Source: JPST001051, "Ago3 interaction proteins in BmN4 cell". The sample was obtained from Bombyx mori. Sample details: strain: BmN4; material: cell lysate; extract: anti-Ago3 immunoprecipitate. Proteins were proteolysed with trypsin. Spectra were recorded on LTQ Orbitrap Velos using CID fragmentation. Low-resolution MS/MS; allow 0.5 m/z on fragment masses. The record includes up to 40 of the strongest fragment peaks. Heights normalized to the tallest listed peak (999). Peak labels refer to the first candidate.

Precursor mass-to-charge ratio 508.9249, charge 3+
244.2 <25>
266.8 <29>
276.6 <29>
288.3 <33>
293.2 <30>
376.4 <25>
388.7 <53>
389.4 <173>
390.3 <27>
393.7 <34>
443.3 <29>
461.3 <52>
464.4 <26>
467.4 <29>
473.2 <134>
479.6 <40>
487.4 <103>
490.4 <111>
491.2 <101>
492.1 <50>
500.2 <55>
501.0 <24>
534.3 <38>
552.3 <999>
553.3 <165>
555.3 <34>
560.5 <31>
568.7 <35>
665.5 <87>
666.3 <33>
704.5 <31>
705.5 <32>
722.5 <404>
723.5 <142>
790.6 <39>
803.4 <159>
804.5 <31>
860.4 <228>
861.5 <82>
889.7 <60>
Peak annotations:
288.3: y(2)
389.4: y(3)
552.3: y(4)
665.5: y(5)
722.5: y(6)
461.3: b(4)
803.4: b(7)
860.4: b(8)
487.4: b(9)++
534.3: y(4)-H2O
705.5: y(6)-NH3
443.3: b(4)-H2O
390.3: y(3) 13C
553.3: y(4) 13C
723.5: y(6) 13C
804.5: b(7) 13C
861.5: b(8) 13C
Ranked matches:
- GC(cam)DKQDVGIYTIR	0.99
Modified residues: carbamidomethylation on C2
Formula: C64H105N19O22S
Calculated mass: 1523.7402 Da
Bonds covered: 6 of 12
Precursor neutral mass: 1523.753 Da
Stretches of unproven order: G1-K4, Q5-V7, I12-R13